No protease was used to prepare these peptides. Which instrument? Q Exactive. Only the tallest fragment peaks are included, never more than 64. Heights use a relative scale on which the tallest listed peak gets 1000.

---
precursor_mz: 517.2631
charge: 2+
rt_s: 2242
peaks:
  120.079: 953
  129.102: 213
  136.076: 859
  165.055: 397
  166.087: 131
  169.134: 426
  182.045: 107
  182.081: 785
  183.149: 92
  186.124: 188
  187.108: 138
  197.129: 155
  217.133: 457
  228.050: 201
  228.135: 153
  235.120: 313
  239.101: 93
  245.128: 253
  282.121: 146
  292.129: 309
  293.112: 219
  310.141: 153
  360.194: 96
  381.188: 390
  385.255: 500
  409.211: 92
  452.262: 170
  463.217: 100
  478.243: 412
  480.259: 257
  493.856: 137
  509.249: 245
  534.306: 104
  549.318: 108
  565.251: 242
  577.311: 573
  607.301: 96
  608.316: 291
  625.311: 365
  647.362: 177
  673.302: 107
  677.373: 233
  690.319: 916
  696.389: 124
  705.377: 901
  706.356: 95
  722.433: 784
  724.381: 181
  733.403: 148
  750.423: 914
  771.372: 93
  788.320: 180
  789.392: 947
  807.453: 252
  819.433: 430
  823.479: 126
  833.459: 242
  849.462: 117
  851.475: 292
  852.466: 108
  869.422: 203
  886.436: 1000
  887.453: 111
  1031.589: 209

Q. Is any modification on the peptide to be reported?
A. No, there is none to report.

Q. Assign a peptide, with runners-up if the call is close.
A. FPVGSHVQY, secure, 99%

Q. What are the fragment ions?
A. y8 at 886.436, imm F at 120.079, y7 at 789.392, y6 at 690.319, imm Y at 136.076, y1 at 182.081, int. PVGSHV at 577.311, a2 at 217.133, int. PVGSH at 478.243, int. VGSH at 381.188, b6 at 625.311, y2-H2O at 292.129, b2 at 245.128, y2-NH3 at 293.112, y8-NH3 at 869.422, b7 at 724.381, y2 at 310.141, int. GSH at 282.121, a7 at 696.389, y6-NH3 at 673.302, b6-H2O at 607.301, y7-H2O at 771.372, y3 at 409.211

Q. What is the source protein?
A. Seizure 6-like protein 2 (SEZ6L2, Q6UXD5), residues 723 to 731.